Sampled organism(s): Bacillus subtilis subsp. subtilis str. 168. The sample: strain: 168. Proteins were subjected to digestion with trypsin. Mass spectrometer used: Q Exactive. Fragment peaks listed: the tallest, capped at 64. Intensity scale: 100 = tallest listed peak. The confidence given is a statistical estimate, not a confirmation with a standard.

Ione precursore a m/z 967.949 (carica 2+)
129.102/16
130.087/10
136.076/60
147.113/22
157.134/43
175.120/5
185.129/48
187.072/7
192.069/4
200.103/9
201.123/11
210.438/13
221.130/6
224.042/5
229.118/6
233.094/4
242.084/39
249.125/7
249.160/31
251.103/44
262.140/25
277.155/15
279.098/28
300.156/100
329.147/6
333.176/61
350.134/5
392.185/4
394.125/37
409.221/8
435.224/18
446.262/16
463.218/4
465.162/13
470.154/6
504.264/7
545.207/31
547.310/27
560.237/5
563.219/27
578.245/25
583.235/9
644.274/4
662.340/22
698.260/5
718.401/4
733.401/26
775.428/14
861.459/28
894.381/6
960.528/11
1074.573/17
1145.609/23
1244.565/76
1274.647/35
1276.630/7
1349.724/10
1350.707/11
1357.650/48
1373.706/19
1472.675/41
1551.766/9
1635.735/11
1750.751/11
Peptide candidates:
- LADYDIN[Ammonia-loss]DEQLDTIADK [50%]
- LADYDINDEQ[Ammonia-loss]LDTIADK [20%]
Measured neutral mass: 1933.883 Da
Assignments, taking the likeliest candidate:
m/z 300.156: b3
m/z 1244.565: y11
m/z 333.176: y3
m/z 136.076: immonium Y
m/z 185.129: b2
m/z 1357.650: y12
m/z 251.103: int(DY-CO)
m/z 157.134: a2
m/z 1472.675: y13
m/z 394.125: int(DYD)
m/z 279.098: int(DY)
m/z 547.310: y5
m/z 262.140: y2
m/z 578.245: b5
m/z 662.340: y6
m/z 147.113: y1
m/z 435.224: a4
m/z 446.262: y4
m/z 129.102: y1-H2O
m/z 775.428: y7
m/z 465.162: int(ADYD)
m/z 201.123: int(DI-CO)
m/z 1635.735: y14
m/z 130.087: y1-NH3
m/z 187.072: int(AD)
m/z 470.154: int(N[Ammonia-loss]DEQ)
m/z 229.118: int(DI)
m/z 350.134: int(ADY)
m/z 560.237: b5-H2O
m/z 392.185: int(YDI)
m/z 463.218: b4